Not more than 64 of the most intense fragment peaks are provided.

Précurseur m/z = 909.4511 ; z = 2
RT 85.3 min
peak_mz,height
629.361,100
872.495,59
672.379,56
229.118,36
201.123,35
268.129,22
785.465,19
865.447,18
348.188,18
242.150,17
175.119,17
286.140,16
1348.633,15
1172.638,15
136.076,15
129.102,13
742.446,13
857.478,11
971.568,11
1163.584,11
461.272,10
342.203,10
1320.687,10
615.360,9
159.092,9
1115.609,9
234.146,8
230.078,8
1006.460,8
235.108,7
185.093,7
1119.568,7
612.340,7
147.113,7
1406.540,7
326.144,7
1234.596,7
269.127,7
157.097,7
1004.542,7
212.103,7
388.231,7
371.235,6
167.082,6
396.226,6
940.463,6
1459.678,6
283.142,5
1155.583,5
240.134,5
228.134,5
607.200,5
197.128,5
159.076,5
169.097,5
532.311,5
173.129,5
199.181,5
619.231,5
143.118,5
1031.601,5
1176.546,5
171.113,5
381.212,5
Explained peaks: y1 +K at 147.11, y2 +S at 234.15, y3 +N at 348.19, y4 +L at 461.27, y5 +A at 532.31, y6 +P at 629.36, y7 +I at 742.45, y8 +D at 857.48, y9 +F at 1004.54, y10 +D at 1119.57, y11 +D at 1234.60, y12 +N at 1348.63, b2 +DI at 229.12, b3 +L at 342.20, y1-18 at 129.10, y6-17 at 612.34, y13-17 at 1459.68, a2 at 201.12, internal PALN at 396.23
Candidates:
* DILQNDDFDIPALNSK | 0.99
Modified residues: none
Theoretical neutral mass: 1816.8843 Da
Precursor error: +1.8 ppm
Matched intensity: 40%
Bonds covered: 14 of 15
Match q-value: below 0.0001
From protein: Chaperone protein DnaK (dnaK, D1J774)
Taxon: Ectocarpus siliculosus
Neutral mass: 1816.888 Da
Stretches of unproven order: D1-I2

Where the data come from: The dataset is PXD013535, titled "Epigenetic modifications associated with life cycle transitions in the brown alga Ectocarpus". The biological material was derived from Ectocarpus siliculosus. The sample: strain: Ec32; material: histones from isolated nuclei; extract: acid-extracted histones, SDS-PAGE gel band, protease digest. Cleaved with trypsin. How were the spectra acquired? On Q Exactive HF-X, using HCD.